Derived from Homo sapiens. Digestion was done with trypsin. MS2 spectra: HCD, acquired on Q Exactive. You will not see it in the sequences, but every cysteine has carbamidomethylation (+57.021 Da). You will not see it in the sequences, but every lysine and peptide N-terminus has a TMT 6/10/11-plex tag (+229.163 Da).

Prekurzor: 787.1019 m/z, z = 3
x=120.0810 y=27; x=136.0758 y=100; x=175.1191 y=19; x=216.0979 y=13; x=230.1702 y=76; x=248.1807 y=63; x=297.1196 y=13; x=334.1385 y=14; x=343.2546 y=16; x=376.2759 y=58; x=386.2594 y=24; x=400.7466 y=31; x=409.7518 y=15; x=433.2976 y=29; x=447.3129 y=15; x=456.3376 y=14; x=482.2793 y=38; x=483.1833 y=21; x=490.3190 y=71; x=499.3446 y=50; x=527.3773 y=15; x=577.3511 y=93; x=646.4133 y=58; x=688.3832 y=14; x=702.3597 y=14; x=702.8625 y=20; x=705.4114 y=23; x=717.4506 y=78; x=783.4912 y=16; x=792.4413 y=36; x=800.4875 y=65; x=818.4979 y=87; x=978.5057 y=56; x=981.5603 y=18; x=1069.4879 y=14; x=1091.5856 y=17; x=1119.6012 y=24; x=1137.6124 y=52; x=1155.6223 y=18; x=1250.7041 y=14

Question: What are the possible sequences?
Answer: GVIFATYSSLIGESQSGGK
ID confidence: firm, 99%
Could also be: none

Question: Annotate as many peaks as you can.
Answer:
ion	m/z
y1	376.2759
y2	433.2976
y3	490.3190
y4	577.3511
y5	705.4114
y6	792.4413
y8	978.5057
y9	1091.5856
b2	386.2594
b3	499.3446
b4	646.4133
b5	717.4506
b6	818.4979
b7	981.5603
b9	1155.6223
y5-NH3	688.3832
b6-H2O	800.4875
b9-H2O	1137.6124
b10-H2O	1250.7041
int SQ	216.0979
imm(F)	120.0810
imm(Y)	136.0758
tag ion	230.1702

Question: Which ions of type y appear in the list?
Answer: y1, y2, y3, y4, y5, y6, y8 and y9.

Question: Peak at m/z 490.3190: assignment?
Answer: The ion observed at m/z 490.3190 is y3. It represents the last 3 residues (GGK), charge 1+.

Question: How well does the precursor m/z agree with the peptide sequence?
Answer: The theoretical m/z is 787.1018, which gives an error of +0.1 ppm.

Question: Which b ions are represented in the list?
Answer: b2, b3, b4, b5, b6, b7 and b9.